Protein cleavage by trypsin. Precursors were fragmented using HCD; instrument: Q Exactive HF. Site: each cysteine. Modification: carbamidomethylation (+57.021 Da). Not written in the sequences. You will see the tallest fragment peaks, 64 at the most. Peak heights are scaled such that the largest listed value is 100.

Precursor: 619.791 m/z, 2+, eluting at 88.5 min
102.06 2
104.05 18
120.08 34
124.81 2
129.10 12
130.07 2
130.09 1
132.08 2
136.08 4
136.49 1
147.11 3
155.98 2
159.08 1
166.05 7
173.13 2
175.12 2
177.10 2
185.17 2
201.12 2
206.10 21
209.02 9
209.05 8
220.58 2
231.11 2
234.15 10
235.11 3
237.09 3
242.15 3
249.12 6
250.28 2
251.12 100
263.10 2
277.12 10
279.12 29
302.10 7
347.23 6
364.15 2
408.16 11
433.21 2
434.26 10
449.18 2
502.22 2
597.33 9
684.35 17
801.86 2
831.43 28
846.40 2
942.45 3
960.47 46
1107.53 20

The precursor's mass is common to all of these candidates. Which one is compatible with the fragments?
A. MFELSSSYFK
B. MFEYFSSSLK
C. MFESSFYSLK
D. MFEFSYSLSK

D, namely MFEFSYSLSK.

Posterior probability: 99%
Fragment assignments: {"y1": 147.11, "y2": 234.15, "y3": 347.23, "y4": 434.26, "y5": 597.33, "y6": 684.35, "y7": 831.43, "y8": 960.47, "y9": 1107.53, "b2": 279.12, "b3": 408.16, "y1-H2O": 129.10, "y1-NH3": 130.09, "y8-H2O": 942.45, "a2": 251.12, "int SL-CO": 173.13, "int SL": 201.12, "int FS": 235.11, "int FE-CO": 249.12, "int FE": 277.12, "int EFS": 364.15, "immonium E": 102.06, "immonium M": 104.05, "immonium F": 120.08, "immonium Y": 136.08}